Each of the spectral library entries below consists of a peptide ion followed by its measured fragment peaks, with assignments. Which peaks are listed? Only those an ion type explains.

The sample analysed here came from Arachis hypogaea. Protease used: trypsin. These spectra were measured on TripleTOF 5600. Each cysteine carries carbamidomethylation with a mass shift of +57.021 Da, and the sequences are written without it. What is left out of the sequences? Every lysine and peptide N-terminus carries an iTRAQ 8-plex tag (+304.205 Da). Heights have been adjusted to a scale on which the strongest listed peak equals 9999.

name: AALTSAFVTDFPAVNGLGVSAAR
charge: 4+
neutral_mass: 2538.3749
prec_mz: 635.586
peaks:
  175.121: 5265  # y1
  229.132: 3009  # y2-NH3
  268.163: 2737  # int. PAV
  376.248: 8125  # b1
  447.296: 9760  # b2
  532.385: 2503  # a3
  560.313: 9999  # y6
  643.397: 3256  # b4-H2O
  661.428: 2465  # b4
  730.420: 6781  # y8
  748.437: 3074  # b5
  801.485: 4071  # b6-H2O
  819.486: 5823  # b6
  844.450: 4722  # y9
  966.555: 5522  # b7
  1111.644: 3230  # y12
P(correct): 0.99